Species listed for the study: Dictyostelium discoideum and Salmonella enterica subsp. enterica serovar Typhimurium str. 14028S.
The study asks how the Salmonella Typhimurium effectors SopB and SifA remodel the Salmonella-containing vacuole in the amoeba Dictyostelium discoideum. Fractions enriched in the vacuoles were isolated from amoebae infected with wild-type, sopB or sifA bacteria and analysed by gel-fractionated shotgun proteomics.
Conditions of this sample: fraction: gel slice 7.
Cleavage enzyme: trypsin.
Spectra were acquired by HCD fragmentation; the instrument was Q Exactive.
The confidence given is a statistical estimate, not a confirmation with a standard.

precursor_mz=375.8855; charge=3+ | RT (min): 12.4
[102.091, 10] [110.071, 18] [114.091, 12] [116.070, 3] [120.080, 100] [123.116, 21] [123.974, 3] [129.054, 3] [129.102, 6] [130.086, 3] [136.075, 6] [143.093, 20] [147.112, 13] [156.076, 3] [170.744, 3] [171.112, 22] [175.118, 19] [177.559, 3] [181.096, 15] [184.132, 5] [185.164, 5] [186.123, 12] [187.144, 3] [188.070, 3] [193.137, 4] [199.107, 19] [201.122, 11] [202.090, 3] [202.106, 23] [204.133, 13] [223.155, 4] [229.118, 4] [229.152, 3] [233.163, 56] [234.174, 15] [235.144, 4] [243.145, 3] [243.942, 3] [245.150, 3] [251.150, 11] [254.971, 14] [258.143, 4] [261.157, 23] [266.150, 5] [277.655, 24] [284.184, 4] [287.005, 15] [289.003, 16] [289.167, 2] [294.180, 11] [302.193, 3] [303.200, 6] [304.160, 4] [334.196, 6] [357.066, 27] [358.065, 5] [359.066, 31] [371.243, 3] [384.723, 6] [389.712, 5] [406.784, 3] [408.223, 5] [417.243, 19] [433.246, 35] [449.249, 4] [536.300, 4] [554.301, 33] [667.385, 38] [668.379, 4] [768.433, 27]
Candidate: IFPTLHIER - almost certain, 99%
Modified residues: none
Share of listed intensity explained: 56%
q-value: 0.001
Protein: Dolichyl-phosphate beta-glucosyltransferase (alg5, Q54J42)
Residues: 257-265
Organism: Dictyostelium discoideum
Observed mass: 1124.635 Da
Residues the ladder does not order: I1-F2
Ions assigned: 175.118 is y1 | 304.160 is y2 | 417.243 is y3 | 554.301 is y4 | 277.655 is y4++ | 667.385 is y5 | 334.196 is y5++ | 768.433 is y6 | 384.723 is y6++ | 433.246 is y7++ | 289.167 is y7+++ | 261.157 is b2 | 243.145 is b2-H2O | 233.163 is a2 | 171.112 is int. PT-CO | 181.096 is int. PT-H2O | 199.107 is int. PT | 223.155 is int. LH-CO | 251.150 is int. LH | 449.249 is int. PTLH | 110.071 is immonium H | 120.080 is immonium F